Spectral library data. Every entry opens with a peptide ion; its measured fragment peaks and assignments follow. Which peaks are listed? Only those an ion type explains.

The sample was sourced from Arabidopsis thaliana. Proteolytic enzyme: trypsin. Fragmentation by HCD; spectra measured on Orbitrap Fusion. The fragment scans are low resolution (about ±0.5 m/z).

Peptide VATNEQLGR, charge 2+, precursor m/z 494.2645
232.16 284 y2
244.05 80 a3
272.24 63 b3
328.12 70 y3-17
345.24 292 y3
409.22 71 y7^2
445.01 403 y8^2
456.21 102 y4-17
473.32 338 y4
474.30 92 y4+i
485.35 300 p-18^2
584.33 48 y5-18
602.30 391 y5
603.32 207 y5+i
699.32 105 y6-17
700.40 52 y6-17+i
716.39 452 y6
717.38 209 y6+i
799.41 51 y7-18
800.38 81 y7-17
801.26 55 y7-17+i
817.43 999 y7
818.46 482 y7+i
870.46 60 y8-18
871.42 86 y8-17
888.46 577 y8
889.40 291 y8+i
Estimated probability: 99%

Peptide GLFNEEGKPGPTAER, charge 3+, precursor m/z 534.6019
318.18 26 b3
364.26 98 y7^2
456.92 104 y9^2
476.38 25 y4
521.23 90 y10^2
573.43 75 y5
585.83 116 y11^2
630.37 84 y6
631.27 18 y6+i
634.28 86 y12-17^2 or y12-18^2
642.91 280 y12^2
710.39 33 y7-17
716.71 257 y13^2
727.41 999 y7
728.41 447 y7+i
912.53 80 y9
913.48 26 y9+i
1041.59 48 y10
1042.48 25 y10+i
Estimated probability: 99%

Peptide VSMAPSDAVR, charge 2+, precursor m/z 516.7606
290.13 56 a3
300.10 283 b3-18
318.14 81 b3
322.82 306 y6^2
345.24 111 y3
358.38 46 y7^2
361.13 33 a4
371.18 31 b4-18
389.21 41 b4
460.32 32 y4
547.30 70 y5
548.26 23 y5+i
626.29 28 y6-18
627.25 31 y6-17
628.19 16 y6-17+i
644.36 999 y6
645.30 374 y6+i
715.40 347 y7
716.37 186 y7+i
846.44 318 y8
847.53 158 y8+i
933.46 232 y9
934.47 116 y9+i
Estimated probability: 99%